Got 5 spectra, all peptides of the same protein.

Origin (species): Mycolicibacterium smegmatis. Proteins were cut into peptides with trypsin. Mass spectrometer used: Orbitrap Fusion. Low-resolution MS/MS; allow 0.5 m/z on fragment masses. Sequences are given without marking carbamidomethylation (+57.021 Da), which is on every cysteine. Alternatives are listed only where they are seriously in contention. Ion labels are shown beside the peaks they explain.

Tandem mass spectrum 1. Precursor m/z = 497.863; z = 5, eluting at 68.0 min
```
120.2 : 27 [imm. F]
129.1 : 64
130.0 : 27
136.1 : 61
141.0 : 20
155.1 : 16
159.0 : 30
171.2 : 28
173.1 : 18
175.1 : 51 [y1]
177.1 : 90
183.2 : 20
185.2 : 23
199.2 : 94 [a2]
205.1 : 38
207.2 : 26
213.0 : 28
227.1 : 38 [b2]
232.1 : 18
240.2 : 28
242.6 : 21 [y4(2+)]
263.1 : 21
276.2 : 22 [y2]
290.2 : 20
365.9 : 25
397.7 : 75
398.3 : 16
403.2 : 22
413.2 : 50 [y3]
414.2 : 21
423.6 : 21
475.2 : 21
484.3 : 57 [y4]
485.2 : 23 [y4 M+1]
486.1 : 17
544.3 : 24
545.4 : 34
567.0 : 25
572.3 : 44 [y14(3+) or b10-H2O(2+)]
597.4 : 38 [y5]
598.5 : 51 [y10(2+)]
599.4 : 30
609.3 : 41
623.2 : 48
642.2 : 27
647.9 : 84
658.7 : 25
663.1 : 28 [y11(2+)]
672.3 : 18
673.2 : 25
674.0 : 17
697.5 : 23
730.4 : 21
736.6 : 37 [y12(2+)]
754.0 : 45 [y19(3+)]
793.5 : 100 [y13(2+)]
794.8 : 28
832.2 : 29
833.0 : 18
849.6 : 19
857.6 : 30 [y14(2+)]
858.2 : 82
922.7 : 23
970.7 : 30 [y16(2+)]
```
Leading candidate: ILGFDPEKNFEVRDEVIAHTR
Conf.: 0.99

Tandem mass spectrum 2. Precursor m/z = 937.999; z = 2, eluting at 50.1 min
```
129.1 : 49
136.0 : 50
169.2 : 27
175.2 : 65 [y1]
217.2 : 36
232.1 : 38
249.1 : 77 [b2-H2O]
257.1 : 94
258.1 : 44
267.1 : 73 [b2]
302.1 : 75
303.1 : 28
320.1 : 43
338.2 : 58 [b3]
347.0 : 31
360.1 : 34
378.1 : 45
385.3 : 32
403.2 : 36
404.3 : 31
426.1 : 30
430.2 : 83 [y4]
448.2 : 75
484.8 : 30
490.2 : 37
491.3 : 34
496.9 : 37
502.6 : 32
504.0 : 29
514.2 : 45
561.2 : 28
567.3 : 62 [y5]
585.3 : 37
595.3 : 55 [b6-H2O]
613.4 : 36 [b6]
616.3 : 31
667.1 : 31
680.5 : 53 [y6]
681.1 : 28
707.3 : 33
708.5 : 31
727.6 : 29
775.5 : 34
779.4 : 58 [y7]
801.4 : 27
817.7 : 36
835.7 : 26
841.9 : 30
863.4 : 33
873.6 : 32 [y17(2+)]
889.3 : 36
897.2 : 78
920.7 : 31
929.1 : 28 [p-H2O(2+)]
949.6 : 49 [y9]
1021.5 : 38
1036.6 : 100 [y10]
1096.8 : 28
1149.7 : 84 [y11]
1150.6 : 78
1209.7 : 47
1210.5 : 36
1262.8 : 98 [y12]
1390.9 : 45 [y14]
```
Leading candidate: EHAM(+15.99)GAILSGIVLHGPTR
Conf.: 0.99

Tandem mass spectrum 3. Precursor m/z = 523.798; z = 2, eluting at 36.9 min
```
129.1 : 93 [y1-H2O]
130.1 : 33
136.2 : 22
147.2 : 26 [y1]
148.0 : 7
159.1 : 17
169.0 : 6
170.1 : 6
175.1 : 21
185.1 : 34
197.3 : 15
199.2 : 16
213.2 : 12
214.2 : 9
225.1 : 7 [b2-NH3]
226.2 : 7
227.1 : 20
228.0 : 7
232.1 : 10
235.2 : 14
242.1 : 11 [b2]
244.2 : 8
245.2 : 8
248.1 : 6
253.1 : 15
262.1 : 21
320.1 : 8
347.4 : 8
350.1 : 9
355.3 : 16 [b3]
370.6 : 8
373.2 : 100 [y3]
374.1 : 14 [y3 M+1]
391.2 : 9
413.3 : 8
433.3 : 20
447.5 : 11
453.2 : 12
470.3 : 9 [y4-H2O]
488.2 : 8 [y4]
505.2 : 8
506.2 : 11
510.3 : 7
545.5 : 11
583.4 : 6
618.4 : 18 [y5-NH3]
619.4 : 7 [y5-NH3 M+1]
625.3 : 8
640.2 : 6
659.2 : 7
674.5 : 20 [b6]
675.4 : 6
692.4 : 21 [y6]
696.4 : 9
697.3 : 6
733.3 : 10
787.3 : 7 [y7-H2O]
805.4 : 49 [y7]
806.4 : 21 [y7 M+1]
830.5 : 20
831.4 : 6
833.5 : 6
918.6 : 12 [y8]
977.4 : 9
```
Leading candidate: KILGFDPEK
Conf.: 0.99

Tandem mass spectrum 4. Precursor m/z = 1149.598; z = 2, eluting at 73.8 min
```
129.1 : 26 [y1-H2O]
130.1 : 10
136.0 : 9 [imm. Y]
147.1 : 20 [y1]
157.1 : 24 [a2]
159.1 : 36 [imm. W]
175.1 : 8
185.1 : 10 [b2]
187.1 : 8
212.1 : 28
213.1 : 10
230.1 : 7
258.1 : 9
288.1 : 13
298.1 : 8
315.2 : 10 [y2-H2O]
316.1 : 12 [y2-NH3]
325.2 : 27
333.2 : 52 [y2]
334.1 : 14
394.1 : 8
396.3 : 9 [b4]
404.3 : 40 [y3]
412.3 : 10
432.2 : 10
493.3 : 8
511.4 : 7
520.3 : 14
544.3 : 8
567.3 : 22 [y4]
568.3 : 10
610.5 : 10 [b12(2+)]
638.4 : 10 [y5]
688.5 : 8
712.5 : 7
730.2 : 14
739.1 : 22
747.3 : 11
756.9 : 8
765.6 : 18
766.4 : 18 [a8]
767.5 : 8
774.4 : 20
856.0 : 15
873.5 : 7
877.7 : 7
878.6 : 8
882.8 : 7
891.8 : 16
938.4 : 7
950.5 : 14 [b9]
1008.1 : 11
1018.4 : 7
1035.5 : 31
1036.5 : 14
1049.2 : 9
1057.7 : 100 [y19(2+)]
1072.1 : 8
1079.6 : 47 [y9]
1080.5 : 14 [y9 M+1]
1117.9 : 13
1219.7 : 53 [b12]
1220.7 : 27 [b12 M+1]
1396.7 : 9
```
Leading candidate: AIPNLSVVRPGDPNETAYAWK
Conf.: 0.99

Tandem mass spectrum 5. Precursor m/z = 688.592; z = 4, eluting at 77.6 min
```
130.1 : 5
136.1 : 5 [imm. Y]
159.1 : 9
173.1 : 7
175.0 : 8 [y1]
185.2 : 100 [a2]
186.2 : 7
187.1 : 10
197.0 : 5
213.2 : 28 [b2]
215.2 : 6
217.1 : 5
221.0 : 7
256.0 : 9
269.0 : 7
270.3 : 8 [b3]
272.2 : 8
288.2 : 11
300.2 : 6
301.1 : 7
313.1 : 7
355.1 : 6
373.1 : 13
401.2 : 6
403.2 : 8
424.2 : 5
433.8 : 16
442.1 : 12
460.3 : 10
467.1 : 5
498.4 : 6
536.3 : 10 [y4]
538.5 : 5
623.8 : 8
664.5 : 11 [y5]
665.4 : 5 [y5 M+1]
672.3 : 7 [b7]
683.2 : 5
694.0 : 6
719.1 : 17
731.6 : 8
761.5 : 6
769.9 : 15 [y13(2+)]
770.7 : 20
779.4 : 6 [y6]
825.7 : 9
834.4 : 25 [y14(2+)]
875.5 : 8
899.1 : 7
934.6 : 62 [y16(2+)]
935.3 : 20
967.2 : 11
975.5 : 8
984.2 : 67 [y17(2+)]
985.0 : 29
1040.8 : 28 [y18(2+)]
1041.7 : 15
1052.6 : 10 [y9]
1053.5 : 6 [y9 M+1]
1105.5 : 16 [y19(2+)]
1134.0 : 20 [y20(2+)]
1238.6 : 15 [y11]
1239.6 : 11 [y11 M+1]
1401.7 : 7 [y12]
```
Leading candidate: LVGDTGEIVSIEHYGESADDKTLFR
Conf.: 0.99

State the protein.
Transketolase (tkt, A0QWY0).

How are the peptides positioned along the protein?
KILGFDPEK (297-305), ILGFDPEKNFEVRDEVIAHTR (298-318), EHAMGAILSGIVLHGPTR (441-458), AIPNLSVVRPGDPNETAYAWK (514-534), LVGDTGEIVSIEHYGESADDKTLFR (653-677).

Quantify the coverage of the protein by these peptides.
Coverage 12% (86/696 residues).